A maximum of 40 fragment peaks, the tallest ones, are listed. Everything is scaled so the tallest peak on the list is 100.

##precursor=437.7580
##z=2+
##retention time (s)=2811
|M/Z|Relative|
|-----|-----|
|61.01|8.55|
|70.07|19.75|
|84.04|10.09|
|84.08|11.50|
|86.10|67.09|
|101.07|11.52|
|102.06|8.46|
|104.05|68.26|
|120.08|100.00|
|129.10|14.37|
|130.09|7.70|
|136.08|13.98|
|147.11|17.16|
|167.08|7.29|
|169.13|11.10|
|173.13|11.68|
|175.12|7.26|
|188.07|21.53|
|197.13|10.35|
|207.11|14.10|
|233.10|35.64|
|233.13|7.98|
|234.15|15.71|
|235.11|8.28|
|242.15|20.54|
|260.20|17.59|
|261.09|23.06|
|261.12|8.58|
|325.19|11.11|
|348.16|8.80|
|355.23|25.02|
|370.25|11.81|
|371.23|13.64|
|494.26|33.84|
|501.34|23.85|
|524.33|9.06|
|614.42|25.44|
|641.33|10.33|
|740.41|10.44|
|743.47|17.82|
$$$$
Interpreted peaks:
mz,ion
147.11,y1 +K
260.20,y2 +I
501.34,y4 +LQ
614.42,y5 +I
743.47,y6 +E
261.09,b2 +ME
129.10,y1-H2O
130.09,y1-NH3
370.25,y3-H2O
371.23,y3-NH3
233.10,a2
242.15,internal LQ
355.23,internal ILQ
84.04,Imm-E-H2O
84.08,Imm-K-NH3
86.10,Imm-L/I
101.07,Imm-Q
102.06,Imm-E
104.05,Imm-M
Top candidate: MEILQIK - 0.99
Modified residues: none
Chemical formula: C39H71N9O11S
Precursor error: +2.4 ppm
Matched intensity: 55%
Bonds covered: 5 of 6
Observed mass: 873.501 Da
Order taken from the database: L4-Q5

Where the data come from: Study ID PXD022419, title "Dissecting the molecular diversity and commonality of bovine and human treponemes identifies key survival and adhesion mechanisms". Sample conditions: organism: Treponema phagedenis; material: cell pellet. Digestion: trypsin. Instrument for these spectra: Q Exactive.